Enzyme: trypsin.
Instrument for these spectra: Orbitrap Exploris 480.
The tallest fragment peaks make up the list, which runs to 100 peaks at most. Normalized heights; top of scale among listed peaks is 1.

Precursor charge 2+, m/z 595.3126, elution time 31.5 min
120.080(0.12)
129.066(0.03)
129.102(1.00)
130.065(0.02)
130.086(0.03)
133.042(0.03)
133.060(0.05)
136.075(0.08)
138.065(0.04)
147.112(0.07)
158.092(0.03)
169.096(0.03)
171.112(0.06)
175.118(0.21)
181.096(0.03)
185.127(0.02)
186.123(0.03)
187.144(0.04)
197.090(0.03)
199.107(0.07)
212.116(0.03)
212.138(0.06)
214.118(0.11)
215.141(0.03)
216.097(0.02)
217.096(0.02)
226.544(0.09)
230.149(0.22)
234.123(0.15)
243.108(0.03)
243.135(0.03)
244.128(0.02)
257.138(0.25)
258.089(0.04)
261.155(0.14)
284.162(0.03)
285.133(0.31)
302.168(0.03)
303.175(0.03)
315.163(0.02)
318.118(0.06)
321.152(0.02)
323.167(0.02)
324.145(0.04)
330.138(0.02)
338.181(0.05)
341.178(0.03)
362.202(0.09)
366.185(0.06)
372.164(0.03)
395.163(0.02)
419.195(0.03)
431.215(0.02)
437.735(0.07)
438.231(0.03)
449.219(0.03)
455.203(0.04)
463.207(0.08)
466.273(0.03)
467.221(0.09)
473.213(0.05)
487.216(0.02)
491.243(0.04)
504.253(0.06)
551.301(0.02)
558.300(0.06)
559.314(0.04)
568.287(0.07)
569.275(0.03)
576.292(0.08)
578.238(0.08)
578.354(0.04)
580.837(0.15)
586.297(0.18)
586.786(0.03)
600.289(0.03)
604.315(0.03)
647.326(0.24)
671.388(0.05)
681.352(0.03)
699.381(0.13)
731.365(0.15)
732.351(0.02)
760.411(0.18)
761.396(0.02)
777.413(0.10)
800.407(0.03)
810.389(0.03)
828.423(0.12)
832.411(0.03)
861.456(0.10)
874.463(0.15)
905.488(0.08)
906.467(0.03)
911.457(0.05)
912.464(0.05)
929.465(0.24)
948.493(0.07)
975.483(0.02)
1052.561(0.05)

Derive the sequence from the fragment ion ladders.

Since the precursor at m/z 595.3126 has charge 2+, its neutral mass is 1188.611 Da.

y series (read from the C-terminus; start 19.018, water plus a proton):
y1 133.060: +114.042 = N
y2 261.155: +128.095 = K
y3 362.202: +101.047 = T
y4 491.243: +129.041 = E
y? 905.488: +414.245 = an open gap
y? 1052.561: +147.073 = F
Last y ion to whole peptide (MH+): 137.06 = H

We read the b series from the N-terminus, starting from a proton (1.007):
b2 285.133: +284.126 = a gap that fits F + H (order open)
b3 372.164: +87.031 = S
b4 473.213: +101.049 = T
b5 586.297: +113.084 = L/I
b6 699.381: +113.084 = L/I
b7 828.423: +129.042 = E
b8 929.465: +101.042 = T
What remains between the final b ion and the whole peptide (MH+, less water)? 242.14 = a gap that fits E + L/I, or K + N (order open)

Match: HFSTLIETKN, calculated mass 1188.614 Da. The ladders do not distinguish L from I.

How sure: high, 99%
Identified fragments:
| m/z | ion |
|---|---|
| 285.133 | b2 |
| 257.138 | a2 |
| 929.465 | b8 |
| 586.297 | b5 |
| 261.155 | y2 |
| 699.381 | b6 |
| 120.080 | Imm-F |
| 828.423 | b7 |
| 362.202 | y3 |
| 905.488 | y8 |
| 568.287 | b5-H2O |
| 558.300 | a5 |
| 911.457 | b8-H2O |
| 912.464 | b8-H2O M+1 |
| 133.060 | y1 |
| 473.213 | b4 |
| 1052.561 | y9 |
| 671.388 | a6 |
| 491.243 | y4 |
| 455.203 | b4-H2O |
| 302.168 | internal STL |
| 372.164 | b3 |
| 244.128 | y2-NH3 |